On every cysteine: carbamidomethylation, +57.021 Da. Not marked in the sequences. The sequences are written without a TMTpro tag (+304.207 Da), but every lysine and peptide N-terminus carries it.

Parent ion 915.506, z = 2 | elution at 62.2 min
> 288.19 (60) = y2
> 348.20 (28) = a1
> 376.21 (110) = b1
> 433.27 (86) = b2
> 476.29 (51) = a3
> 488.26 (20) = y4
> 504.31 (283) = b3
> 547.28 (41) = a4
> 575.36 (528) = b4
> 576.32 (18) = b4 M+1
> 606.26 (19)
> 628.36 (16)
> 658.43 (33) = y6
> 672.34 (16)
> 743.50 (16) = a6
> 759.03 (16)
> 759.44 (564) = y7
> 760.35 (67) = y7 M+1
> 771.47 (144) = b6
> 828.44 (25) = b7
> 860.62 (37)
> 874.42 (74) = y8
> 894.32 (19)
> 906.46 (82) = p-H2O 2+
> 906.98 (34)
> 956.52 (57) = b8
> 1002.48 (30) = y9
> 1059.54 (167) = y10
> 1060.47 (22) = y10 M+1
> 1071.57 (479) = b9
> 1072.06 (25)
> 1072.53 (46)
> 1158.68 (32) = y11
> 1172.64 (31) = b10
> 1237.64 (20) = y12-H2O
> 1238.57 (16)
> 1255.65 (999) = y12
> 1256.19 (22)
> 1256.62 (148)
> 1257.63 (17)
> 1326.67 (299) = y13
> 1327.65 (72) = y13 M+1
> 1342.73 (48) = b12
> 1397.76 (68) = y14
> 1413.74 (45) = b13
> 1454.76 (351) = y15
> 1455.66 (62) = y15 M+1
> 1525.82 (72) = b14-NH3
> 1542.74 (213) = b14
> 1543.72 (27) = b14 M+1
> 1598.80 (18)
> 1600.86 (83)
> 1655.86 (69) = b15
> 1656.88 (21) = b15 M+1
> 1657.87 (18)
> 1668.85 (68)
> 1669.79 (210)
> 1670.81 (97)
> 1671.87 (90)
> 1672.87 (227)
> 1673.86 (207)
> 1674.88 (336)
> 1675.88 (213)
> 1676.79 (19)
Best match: AGAAPVGQDTGLAEIR
Certainty: firm
Next best: none found
PTMs: only the fixed ones | Monoisotopic mass: 1828.9968 Da | Bond coverage: 14 of 15 | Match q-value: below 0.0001 | Source protein: Phosphomannomutase (KY5_3193c, A0A291Q924) | Residues: 113-128 | Protein's organism: Streptomyces formicae | Neutral mass: 1828.997 Da

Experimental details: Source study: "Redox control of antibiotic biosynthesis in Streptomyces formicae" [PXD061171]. Organism: Streptomyces formicae. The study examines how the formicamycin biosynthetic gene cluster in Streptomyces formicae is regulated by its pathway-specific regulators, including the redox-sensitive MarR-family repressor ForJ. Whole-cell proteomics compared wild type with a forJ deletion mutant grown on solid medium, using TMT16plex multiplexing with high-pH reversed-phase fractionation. Sample conditions: material: whole-cell biomass; medium: SFM agar; time: 5 days growth. Enzyme: trypsin. Which instrument and fragmentation? Orbitrap Eclipse and CID. Fragment m/z values are accurate only to about 0.5.